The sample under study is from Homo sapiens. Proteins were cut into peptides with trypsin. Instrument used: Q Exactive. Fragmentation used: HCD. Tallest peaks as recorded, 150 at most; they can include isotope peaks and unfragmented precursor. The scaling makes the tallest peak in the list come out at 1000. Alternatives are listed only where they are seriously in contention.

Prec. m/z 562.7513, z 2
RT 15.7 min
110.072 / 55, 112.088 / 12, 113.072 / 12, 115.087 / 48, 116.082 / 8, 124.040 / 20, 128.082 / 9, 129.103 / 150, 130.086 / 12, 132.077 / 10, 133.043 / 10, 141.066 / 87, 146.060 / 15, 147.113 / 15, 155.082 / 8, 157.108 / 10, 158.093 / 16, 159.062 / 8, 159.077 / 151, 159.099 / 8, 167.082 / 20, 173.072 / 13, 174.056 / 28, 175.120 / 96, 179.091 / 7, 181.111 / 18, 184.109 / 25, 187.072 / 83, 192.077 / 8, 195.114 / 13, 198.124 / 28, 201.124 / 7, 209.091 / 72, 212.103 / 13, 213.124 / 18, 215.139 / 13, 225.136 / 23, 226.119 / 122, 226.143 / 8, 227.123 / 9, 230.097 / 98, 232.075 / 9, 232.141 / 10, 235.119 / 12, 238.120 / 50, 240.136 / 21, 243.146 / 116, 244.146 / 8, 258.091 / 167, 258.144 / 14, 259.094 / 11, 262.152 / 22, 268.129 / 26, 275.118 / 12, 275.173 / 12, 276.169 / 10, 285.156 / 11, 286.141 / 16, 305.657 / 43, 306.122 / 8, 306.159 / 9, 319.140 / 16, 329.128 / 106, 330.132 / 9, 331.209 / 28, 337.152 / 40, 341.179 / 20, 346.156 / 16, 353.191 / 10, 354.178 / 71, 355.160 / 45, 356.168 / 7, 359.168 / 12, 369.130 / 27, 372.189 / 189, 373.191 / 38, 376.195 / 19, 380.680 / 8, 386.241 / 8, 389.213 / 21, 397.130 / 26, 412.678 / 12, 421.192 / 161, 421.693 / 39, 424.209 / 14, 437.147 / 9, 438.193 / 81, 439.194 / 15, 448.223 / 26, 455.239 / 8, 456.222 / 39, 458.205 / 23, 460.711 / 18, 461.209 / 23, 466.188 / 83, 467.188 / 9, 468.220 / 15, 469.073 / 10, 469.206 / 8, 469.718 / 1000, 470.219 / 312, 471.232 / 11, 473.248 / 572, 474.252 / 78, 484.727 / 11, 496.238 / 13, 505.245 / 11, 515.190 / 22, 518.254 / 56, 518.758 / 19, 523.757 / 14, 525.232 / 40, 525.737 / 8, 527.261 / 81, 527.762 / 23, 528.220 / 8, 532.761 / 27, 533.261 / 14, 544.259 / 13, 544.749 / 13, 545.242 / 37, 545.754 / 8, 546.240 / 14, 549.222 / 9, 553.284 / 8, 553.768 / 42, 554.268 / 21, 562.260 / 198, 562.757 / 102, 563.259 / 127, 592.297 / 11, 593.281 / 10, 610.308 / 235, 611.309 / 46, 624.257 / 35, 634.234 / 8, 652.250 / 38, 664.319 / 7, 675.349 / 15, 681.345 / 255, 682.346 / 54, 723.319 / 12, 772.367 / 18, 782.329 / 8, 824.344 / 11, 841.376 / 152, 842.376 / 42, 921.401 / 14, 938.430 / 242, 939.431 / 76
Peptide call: [+57.0215]-EPC[+57.0215]AHPNSR, good, 85%
Mods: carbamidomethylation on the N-terminus and carbamidomethylation on C3
Elemental formula: C44H69N17O16S
Calculated monoisotopic mass: 1123.4829 Da
Precursor neutral mass: 1123.488 Da
Order not fixed by the main ion series: none
Interpreted peaks:
- 110.07: imm. H
- 112.09: imm. R-NH3
- 133.04: imm. C(cam)
- 157.11: y1-H2O
- 158.09: y1-NH3
- 159.08: a1
- 175.12: y1
- 184.11: internal PN-CO
- 187.07: b1
- 212.10: internal PN
- 230.10: internal PC[+57.0215]-CO
- 232.08: internal C[+57.0215]A
- 235.12: internal HP
- 258.09: internal PC[+57.0215]
- 259.09: internal PC[+57.0215] iso1
- 262.15: y2
- 305.66: y5²⁺
- 306.16: internal AHP
- 329.13: internal PC[+57.0215]A
- 330.13: internal PC[+57.0215]A iso1
- 341.18: y6²⁺
- 359.17: y3-NH3
- 376.20: y3
- 412.68: y7-NH3²⁺
- 421.19: y7²⁺
- 421.69: y7²⁺ iso1
- 455.24: y4-H2O
- 456.22: y4-NH3
- 460.71: y8-H2O²⁺
- 461.21: y8-NH3²⁺
- 466.19: internal PC[+57.0215]AH
- 467.19: internal PC[+57.0215]AH iso1
- 469.72: y8²⁺
- 470.22: y8²⁺ iso1
- 473.25: y4
- 474.25: y4 iso1
- 515.19: b4
- 592.30: y5-H2O
- 593.28: y5-NH3
- 610.31: y5
- 611.31: y5 iso1
- 624.26: a5
- 652.25: b5
- 664.32: y6-NH3
- 681.35: y6
- 682.35: y6 iso1
- 824.34: y7-NH3
- 841.38: y7
- 842.38: y7 iso1
- 921.40: y8-NH3
- 938.43: y8
- 939.43: y8 iso1